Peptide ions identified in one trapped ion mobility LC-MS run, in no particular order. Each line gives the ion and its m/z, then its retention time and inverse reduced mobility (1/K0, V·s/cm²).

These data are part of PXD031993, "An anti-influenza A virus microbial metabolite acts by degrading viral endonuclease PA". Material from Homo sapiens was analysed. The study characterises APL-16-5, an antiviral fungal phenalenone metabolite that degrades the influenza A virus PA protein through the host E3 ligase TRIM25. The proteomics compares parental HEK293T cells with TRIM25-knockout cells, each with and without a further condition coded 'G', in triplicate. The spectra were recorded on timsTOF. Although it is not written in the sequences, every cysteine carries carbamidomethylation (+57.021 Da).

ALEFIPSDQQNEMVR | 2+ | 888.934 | 52.2 min | 1.121
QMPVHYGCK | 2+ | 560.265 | 10.9 min | 0.898
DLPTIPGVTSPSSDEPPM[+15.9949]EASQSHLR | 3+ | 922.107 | 52.3 min | 0.999
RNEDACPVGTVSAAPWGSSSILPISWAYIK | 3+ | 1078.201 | 83.3 min | 1.073
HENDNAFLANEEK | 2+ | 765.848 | 17.4 min | 1.005
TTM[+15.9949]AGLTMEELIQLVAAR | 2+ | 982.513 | 89.0 min | 1.179
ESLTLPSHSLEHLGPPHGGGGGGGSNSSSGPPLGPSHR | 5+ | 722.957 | 36.3 min | 1.027
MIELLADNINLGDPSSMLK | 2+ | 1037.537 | 82.4 min | 1.189
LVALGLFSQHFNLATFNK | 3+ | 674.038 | 79.6 min | 0.937
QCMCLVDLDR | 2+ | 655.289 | 44.0 min | 0.947
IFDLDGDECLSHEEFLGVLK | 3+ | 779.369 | 76.9 min | 0.912
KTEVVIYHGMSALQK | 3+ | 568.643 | 28.6 min | 0.866
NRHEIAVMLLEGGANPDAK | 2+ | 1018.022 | 42.5 min | 1.187
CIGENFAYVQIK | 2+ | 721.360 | 51.5 min | 1.025
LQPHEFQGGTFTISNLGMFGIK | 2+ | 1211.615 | 76.8 min | 1.310
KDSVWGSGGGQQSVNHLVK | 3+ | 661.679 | 23.9 min | 0.887
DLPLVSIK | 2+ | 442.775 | 33.1 min | 0.791
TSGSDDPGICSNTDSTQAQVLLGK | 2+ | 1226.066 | 43.2 min | 1.315
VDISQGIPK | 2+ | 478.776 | 19.0 min | 0.817
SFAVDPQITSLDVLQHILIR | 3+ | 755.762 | 87.1 min | 1.032
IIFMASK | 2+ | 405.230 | 35.4 min | 0.772
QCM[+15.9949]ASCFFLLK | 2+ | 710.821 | 72.3 min | 0.985
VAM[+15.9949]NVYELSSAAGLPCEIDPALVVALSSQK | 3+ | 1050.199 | 88.1 min | 1.147
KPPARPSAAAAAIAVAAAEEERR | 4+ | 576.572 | 37.7 min | 0.946
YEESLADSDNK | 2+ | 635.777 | 11.7 min | 0.954
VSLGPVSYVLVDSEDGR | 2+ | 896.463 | 69.8 min | 1.125
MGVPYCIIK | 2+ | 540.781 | 49.0 min | 0.846
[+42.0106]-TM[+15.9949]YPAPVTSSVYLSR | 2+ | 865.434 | 35.3 min | 1.102
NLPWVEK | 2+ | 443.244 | 39.7 min | 0.802
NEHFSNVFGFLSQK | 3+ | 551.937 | 61.7 min | 0.831
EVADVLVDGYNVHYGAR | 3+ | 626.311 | 47.8 min | 0.950
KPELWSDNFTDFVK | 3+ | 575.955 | 62.8 min | 0.845
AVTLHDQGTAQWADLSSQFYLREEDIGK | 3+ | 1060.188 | 64.8 min | 1.095
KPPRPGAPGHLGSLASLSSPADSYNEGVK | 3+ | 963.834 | 35.2 min | 1.044
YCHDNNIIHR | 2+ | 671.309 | 8.0 min | 0.975
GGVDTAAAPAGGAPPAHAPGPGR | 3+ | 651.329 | 17.8 min | 0.839
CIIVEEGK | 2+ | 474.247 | 18.9 min | 0.843